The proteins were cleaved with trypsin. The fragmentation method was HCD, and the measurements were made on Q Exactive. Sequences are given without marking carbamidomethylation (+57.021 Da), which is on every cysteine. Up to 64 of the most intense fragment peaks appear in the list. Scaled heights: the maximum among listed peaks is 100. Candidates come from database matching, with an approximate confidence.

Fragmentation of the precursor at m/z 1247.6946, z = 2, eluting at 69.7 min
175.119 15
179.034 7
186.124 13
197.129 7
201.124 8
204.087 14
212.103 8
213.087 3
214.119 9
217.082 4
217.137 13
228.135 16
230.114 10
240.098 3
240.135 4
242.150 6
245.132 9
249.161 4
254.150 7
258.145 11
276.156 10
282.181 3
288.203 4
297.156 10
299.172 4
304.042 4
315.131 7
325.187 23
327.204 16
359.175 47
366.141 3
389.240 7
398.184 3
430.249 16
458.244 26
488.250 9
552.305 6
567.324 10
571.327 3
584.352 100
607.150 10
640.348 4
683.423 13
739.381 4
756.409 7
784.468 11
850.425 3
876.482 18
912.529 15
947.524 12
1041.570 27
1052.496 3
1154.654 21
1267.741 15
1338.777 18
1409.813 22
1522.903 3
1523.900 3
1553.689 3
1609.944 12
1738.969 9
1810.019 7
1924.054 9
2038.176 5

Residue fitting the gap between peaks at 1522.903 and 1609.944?
Between the peaks lies a gap of 87.041, matching serine (S), for which the residue mass is 87.032.

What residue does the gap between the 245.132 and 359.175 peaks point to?
Measured gap 114.043 versus residue mass 114.043: a match to asparagine (N).

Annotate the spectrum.
- 175.119: y1 +R
- 288.203: y2 +I
- 584.352: y5 +PAQ
- 683.423: y6 +V
- 784.468: y7 +T
- 912.529: y8 +Q
- 1041.570: y9 +E
- 1154.654: y10 +I
- 1267.741: y11 +L
- 1338.777: y12 +A
- 1409.813: y13 +A
- 1522.903: y14 +L
- 1609.944: y15 +S
- 1738.969: y16 +E
- 1810.019: y17 +A
- 1924.054: y18 +N
- 245.132: b2 +ML
- 359.175: b3 +N
- 458.244: b4 +V
- 571.327: b5 +I
- 756.409: b7 +NA
- 567.324: y5-NH3
- 739.381: b7-NH3
- 217.137: a2
- 430.249: a4
- 186.124: NV-CO internal
- 197.129: VP internal
- 201.124: SL internal
- 212.103: QT-H2O internal
- 214.119: NV internal
- 217.082: ES internal
- 228.135: LN internal
- 230.114: QT internal
- 242.150: QI internal
- 297.156: PAQ internal
- 299.172: INA internal
- 315.131: NAE internal
- 327.204: LNV internal
- 1523.900: y14 isotope

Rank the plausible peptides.
1. MLNVINAESLAALIEQTVPAQIR (0.99)

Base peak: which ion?
You are looking at y5 at m/z 584.352, which corresponds to the last 5 residues (PAQIR), charge 1+.

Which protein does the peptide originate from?
Glycine dehydrogenase (decarboxylating) (gcvP, A0AAW4AYF6), residues 34 to 56.

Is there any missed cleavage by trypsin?
Missed sites: 0.

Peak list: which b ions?
b2, b3, b4, b5 and b7.